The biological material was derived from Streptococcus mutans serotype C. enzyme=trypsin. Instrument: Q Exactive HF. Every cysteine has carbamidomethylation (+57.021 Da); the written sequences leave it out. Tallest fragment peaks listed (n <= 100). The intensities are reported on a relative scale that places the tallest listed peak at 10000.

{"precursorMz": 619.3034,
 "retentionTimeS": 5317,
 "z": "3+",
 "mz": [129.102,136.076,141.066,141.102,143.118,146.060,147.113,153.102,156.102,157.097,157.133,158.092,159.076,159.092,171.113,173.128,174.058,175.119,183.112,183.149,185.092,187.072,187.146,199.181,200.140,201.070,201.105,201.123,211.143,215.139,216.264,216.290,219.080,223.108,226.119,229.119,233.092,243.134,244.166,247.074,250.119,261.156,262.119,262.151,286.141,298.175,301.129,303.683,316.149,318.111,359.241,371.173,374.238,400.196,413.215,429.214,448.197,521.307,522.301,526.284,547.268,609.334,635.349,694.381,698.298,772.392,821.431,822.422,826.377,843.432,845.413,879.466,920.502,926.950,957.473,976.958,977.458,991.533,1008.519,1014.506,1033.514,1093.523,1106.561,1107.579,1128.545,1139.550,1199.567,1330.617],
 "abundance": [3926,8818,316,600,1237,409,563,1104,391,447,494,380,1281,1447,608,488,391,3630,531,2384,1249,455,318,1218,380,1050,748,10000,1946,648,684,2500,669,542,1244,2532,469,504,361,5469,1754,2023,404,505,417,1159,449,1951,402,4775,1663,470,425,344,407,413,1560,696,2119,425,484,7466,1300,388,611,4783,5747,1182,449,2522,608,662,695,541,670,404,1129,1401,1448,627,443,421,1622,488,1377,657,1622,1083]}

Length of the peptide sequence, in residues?
The peptide is 17 residues long.

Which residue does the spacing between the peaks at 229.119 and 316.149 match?
A residue mass of 87.032, that of serine (S), matches the observed gap of 87.030.

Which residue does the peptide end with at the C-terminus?
That is arginine (R).

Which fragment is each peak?
a2 201.123; imm(Y) 136.076; y5 609.334; y6 772.392; y1 175.119; b2 229.119; y7 843.432; internal PL-CO 183.149; y4 522.301; internal PL 211.143; y3 359.241; y11 1199.567; y10 1128.545; internal SP 185.092; internal ISP 298.175; y12 1330.617; y8 957.473; y9 1014.506; internal SP-CO 157.097; b5 526.284; internal SPLM 429.214; y7-H2O^2 413.215; b3 316.149; y1-NH3 158.092

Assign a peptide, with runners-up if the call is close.
DISPLMANGNAYSYAIR
Match probability: 0.99
Could also be: none in contention

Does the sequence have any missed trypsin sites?
Missed cleavages: none.

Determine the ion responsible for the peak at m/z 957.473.
m/z 957.473, ion y8, the last 8 residues (NAYSYAIR), charge 1+.

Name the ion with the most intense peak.
m/z 201.123, ion a2, the first 2 residues (DI), charge 1+, minus CO.

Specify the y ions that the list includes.
y1, y3, y4, y5, y6, y7, y8, y9, y10, y11 and y12.